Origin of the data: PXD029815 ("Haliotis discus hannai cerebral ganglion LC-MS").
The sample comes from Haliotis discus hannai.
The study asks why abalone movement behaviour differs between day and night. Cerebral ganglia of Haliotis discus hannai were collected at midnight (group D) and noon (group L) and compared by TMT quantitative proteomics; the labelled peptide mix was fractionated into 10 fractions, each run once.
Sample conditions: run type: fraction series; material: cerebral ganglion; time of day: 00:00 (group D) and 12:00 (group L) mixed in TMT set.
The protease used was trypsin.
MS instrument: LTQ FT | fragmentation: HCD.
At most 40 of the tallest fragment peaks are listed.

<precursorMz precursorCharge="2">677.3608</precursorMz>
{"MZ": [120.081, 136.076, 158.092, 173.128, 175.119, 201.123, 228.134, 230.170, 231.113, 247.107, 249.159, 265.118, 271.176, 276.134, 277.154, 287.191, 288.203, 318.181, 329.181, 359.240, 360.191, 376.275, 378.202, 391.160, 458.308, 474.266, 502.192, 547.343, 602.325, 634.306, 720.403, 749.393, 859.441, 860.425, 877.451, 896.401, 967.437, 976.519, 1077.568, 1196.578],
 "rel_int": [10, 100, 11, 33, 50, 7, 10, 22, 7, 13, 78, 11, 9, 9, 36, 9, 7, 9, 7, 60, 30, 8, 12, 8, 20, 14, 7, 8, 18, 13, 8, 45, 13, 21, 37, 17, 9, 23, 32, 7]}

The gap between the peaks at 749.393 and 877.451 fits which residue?
The gap comes to 128.058. The residue that fits is glutamine (Q), residue mass 128.059.

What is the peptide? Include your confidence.
#1 LYTVQFQDALR (prob. 99%)

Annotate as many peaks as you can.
{"136.08": "immonium Y", "249.16": "a2", "359.24": "y3", "175.12": "y1", "749.39": "y6", "877.45": "y7", "277.15": "b2", "173.13": "int TV-CO", "1077.57": "y9", "360.19": "b3-H2O", "976.52": "y8", "860.43": "y7-NH3", "602.33": "y5", "474.27": "y4", "859.44": "y7-H2O", "247.11": "int YT-H2O", "378.20": "b3", "265.12": "int YT", "158.09": "y1-NH3", "120.08": "immonium F", "228.13": "int VQ", "276.13": "int QF", "271.18": "y2-NH3", "391.16": "int FQD", "288.20": "y2", "201.12": "int TV", "329.18": "int TVQ"}

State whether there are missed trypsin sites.
No site was missed.